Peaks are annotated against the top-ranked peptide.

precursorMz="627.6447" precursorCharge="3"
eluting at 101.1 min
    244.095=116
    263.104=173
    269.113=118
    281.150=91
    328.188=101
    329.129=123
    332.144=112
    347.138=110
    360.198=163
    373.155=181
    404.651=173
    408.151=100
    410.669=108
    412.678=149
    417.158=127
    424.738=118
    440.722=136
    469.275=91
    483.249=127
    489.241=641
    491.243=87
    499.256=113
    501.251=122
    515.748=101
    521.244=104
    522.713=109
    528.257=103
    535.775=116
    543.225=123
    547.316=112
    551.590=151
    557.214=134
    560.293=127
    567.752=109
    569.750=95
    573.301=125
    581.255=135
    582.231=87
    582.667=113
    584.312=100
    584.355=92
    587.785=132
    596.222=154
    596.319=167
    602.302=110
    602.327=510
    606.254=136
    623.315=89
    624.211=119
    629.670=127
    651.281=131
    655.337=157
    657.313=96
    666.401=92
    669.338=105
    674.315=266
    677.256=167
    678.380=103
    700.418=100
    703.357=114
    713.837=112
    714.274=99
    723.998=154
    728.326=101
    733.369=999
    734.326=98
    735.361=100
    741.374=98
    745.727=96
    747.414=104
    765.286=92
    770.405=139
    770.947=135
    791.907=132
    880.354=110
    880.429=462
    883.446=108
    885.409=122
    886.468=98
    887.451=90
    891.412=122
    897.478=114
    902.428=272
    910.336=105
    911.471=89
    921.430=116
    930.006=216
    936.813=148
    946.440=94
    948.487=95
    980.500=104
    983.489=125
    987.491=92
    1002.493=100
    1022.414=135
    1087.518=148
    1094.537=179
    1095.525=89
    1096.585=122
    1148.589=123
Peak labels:
328.188	internal IDV
329.129	internal MTN-18
347.138	internal MTN
360.198	y3
440.722	y7^2
489.241	y4
521.244	internal FMLE
543.225	b5-18
584.312	y5-18
602.327	y5
674.315	b6
733.369	y6
880.429	y7
883.446	y15^2
885.409	b8-17
902.428	b8
983.489	b9-18
1094.537	y9
Rank 1: DVMTNLIDVFMLEANR (0.99)
Modifications: none
Chemical formula: C81H133N21O26S2
Theoretical neutral mass: 1879.9172 Da
Mass error: -2.6 ppm

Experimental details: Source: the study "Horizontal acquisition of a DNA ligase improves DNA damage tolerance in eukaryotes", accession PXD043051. Taxon: Adineta vaga. Recorded for this sample: material: whole animal soluble protein extract. The digestion used trypsin. Source instrument: timsTOF Pro.